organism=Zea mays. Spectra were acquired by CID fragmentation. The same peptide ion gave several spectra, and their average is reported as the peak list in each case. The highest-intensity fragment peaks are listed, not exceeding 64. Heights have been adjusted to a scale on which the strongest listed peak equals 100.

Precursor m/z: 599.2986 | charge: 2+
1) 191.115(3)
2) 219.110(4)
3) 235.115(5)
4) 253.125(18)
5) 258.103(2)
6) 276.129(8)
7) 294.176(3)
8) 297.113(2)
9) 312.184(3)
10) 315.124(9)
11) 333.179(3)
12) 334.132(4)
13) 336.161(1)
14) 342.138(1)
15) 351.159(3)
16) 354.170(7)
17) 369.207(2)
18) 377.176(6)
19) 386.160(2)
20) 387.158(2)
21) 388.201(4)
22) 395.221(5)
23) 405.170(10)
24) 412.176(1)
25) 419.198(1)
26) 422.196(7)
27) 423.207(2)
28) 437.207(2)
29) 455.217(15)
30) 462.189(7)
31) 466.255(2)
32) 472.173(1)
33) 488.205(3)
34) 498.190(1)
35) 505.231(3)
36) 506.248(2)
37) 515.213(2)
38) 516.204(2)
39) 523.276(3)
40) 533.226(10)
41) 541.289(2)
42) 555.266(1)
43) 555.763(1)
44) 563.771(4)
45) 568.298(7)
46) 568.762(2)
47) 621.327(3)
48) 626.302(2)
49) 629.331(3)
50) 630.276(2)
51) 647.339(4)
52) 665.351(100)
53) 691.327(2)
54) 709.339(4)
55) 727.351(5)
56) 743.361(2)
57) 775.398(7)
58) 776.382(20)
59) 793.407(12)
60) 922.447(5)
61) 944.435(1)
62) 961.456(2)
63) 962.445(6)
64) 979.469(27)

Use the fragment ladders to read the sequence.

The precursor at m/z 599.2986, charge 2+, has a neutral mass of 1196.583 Da.

The y ions, taken from the C-terminus, build up from water plus a proton (19.018):
y2 253.125: +234.107 = a gap that fits A + Y, or F + S, or H + P (order open)
y3 354.170: +101.045 = T
y4 455.217: +101.047 = T
y5 568.298: +113.081 = L/I
y6 665.351: +97.053 = P
y7 793.407: +128.056 = Q
y8 922.447: +129.040 = E
y9 979.469: +57.022 = G
Last y ion to whole peptide (MH+): 218.12 = a gap that fits A + F (order open)

b ions read from the N-terminal end; the starting point is a proton (1.007):
b2 219.110: +218.103 = a gap that fits A + F (order open)
b3 276.129: +57.019 = G
b4 405.170: +129.041 = E
b5 533.226: +128.056 = Q
b6 630.276: +97.050 = P
b7 743.361: +113.085 = L/I

So far the sequence reads [218.103 Da]GEQPLTT[234.107 Da], with masses in place of the unread parts. Read L as L or I.

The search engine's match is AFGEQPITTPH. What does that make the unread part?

218.103 = AF (calculated 218.106)
234.107 = PH (calculated 234.112)
Peptide mass: 1196.583 Da (calculated).

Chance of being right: 99%
Ion assignments:
m/z 191.115: a2+
m/z 219.110: b2+
m/z 235.115: y2-H2O+
m/z 253.125: y2+
m/z 258.103: internal EQ
m/z 276.129: b3+
m/z 294.176: internal PIT-H2O
m/z 297.113: internal GEQ-H2O
m/z 312.184: internal PIT
m/z 315.124: internal GEQ
m/z 333.179: y6++
m/z 334.132: internal FGE
m/z 336.161: y3-H2O+
m/z 354.170: y3+
m/z 377.176: a4+
m/z 387.158: b4-H2O+
m/z 388.201: y7-H2O++
m/z 405.170: b4+
m/z 412.176: internal GEQP
m/z 437.207: y4-H2O+
m/z 455.217: y4+
m/z 462.189: internal FGEQ
m/z 505.231: a5+
m/z 515.213: b5-H2O+
m/z 516.204: b5-NH3+
m/z 533.226: b5+
m/z 563.771: y10++
m/z 568.298: y5+
m/z 630.276: b6+
m/z 647.339: y6-H2O+
m/z 665.351: y6+
m/z 743.361: b7+
m/z 775.398: y7-H2O+
m/z 776.382: y7-NH3+
m/z 793.407: y7+
m/z 922.447: y8+
m/z 961.456: y9-H2O+
m/z 962.445: y9-NH3+
m/z 979.469: y9+